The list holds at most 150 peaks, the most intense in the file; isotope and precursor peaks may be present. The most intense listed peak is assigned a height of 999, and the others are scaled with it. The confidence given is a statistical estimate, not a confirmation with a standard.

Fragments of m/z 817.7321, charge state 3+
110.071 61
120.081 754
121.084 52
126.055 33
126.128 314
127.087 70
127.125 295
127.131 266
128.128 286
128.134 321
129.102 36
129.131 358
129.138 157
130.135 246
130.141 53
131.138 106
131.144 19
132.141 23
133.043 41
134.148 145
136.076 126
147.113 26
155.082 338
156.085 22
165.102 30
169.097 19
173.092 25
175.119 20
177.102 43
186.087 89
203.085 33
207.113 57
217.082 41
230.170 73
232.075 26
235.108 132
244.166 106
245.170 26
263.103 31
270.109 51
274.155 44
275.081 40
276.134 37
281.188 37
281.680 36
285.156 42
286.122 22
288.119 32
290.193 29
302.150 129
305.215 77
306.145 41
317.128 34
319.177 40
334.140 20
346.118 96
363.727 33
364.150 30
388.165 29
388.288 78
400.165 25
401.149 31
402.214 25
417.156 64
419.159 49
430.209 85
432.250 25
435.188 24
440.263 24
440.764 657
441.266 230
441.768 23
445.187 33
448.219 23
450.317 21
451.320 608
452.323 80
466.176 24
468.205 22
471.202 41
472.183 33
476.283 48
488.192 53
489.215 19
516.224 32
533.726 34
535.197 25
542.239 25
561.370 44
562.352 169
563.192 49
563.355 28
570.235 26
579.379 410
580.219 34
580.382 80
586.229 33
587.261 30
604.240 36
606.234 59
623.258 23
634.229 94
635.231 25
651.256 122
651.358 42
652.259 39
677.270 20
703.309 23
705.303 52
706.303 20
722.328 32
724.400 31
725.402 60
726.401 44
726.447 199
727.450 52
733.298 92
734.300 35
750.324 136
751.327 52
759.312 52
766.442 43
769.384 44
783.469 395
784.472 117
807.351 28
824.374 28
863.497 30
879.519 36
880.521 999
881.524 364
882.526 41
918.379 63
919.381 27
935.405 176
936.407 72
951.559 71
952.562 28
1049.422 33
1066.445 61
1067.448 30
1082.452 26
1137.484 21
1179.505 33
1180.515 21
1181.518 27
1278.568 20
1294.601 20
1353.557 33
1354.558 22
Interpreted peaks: imm F 120.081, imm F isotope 121.084, tag reporter 126.128, int(PG-CO) 127.087, tag reporter 127.125, tag reporter 127.131, tag reporter 128.128, tag reporter 128.134, tag reporter 129.131, tag reporter 129.138, tag reporter 130.135, tag reporter 130.141, tag reporter 131.138, tag reporter 131.144, tag reporter 132.141, imm C(cam) 133.043, tag reporter 134.148, imm Y 136.076, int(PG) 155.082, int(PG) isotope 156.085, int(AP) 169.097, int(AT) 173.092, int(NA) 186.087, int(MA) 203.085, a2 207.113, int(TD) 217.082, int(AC(cam)) 232.075, b2 235.108, int(DF) 263.103, int(ATD-H2O) 270.109, int(C(cam)N) 275.081, int(FQ) 276.134, y2-NH3++ 281.680, int(NAV) 285.156, int(ATD) 288.119, y2++ 290.193, int(PGF) 302.150, intact tag 305.215, b3 306.145, int(GQM) 317.128, int(DFA) 334.140, int(AC(cam)N) 346.118, y3++ 363.727, int(TDF) 364.150, int(GQMA) 388.165, int(AAC(cam)N) 417.156, int(MATD) 419.159, int(PGFQ) 430.209, y5-NH3++ 432.250, int(ATDF) 435.188, y5++ 440.764, y5++ isotope 441.266, y5++ 2nd isotope 441.768, int(C(cam)NAV) 445.187, y1 451.320, y1 isotope 452.323, b4 466.176, y6++ 476.283, y2-H2O 561.370, y2-NH3 562.352, b5-NH3 563.192, y2-NH3 isotope 563.355, y2 579.379, b5 580.219, y2 isotope 580.382, a6 623.258, b6-NH3 634.229, b6-NH3 isotope 635.231, b6 651.256, b6 isotope 652.259, a7 722.328, y3 726.447, y3 isotope 727.450, b7-NH3 733.298, b7-NH3 isotope 734.300, b7 750.324, b7 isotope 751.327, y4-NH3 766.442, y4 783.469, y4 isotope 784.472, b8 807.351, y5-NH3 863.497, y5 880.521, y5 isotope 881.524, y5 2nd isotope 882.526, b9-NH3 918.379, b9-NH3 isotope 919.381, b9 935.405, b9 isotope 936.407, y6 951.559, y6 isotope 952.562, b10-NH3 1049.422, b10 1066.445, b10 isotope 1067.448, b11 1137.484, b13 1353.557, b13 isotope 1354.558
Suggested sequence: YAAC(cam)NAVGQMATDFAPGFQK(tmtpro) 0.99
Modified residues: carbamidomethylation on C4 and a TMTpro tag on K20; Chemical formula: C102[13C]7H164N26[15N]2O32S2; Share of listed intensity explained: 86%; Cleavages seen: 17 of 19; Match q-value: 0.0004; Observed mass: 2450.174 Da

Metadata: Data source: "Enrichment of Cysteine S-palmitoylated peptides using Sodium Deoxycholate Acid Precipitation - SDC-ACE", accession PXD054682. Species listed for the study: Acyrthosiphon pisum and Mus musculus. Recorded for this sample: material: tissue membrane protein fraction (pooled TMT mix of six tissues); tmt channels: kidney, heart, brain, liver, brown adipose tissue, white adipose tissue (2 replicates each), tissue mixture; extract: SDC-ACE enriched de-palmitoylated peptides; method: TMTpro labelling, high pH RP fractionation, Orbitrap Exploris 480, HCD; fraction: high pH fraction 05. enzyme=trypsin. Dissociation method: HCD.